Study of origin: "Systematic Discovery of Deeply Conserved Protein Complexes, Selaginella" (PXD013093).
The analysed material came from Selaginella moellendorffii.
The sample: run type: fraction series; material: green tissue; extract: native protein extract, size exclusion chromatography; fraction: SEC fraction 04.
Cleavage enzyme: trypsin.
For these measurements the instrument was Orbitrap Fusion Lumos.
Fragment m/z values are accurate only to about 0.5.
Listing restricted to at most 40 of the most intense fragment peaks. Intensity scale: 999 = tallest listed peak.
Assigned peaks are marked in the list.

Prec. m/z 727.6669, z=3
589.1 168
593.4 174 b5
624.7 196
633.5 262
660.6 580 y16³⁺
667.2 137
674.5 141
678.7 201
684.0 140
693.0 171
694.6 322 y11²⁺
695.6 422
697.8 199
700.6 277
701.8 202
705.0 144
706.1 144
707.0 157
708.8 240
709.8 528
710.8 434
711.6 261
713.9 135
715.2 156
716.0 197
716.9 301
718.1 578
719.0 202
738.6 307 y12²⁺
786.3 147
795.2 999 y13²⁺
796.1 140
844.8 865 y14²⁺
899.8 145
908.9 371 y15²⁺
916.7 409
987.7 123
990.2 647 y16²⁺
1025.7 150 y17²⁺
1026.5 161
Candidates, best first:
1. MAYQVLSEEHGQTEEHHR [90%]
Modified residues: none
Precursor error: +3.8 ppm
Intensity explained: 38%
Bond coverage: 7 of 17
Order taken from the database: E8-R18